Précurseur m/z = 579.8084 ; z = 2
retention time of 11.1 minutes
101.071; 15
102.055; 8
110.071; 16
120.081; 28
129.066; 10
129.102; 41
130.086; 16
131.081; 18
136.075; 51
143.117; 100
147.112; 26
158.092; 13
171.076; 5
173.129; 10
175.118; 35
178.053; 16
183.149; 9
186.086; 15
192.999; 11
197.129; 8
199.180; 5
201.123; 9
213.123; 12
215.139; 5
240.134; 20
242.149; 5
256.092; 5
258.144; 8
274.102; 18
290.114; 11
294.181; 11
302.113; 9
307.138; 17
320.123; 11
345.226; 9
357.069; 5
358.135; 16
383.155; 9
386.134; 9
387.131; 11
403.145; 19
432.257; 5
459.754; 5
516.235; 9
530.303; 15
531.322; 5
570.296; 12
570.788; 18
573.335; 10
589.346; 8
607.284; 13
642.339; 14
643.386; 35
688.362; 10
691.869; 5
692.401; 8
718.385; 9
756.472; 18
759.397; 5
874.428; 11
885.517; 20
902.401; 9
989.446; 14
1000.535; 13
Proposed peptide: (cam)-TDEIINQIR 0.70; alternatively TD(cam)EIINQIR 0.15; alternatively none of these 0.15
Assignments, assuming the first: 101.071 [imm Q], 102.055 [imm E], 131.081 [a1], 158.092 [y1-NH3], 175.118 [y1], 256.092 [b2-H2O], 274.102 [b2], 403.145 [b3], 516.235 [b4], 530.303 [y4], 643.386 [y5], 756.472 [y6], 885.517 [y7], 1000.535 [y8]

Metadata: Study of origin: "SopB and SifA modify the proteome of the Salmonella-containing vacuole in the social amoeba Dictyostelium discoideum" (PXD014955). Organisms in this study: Dictyostelium discoideum and Salmonella enterica subsp. enterica serovar Typhimurium str. 14028S. Digestion: trypsin. Run on Q Exactive, fragmented with HCD.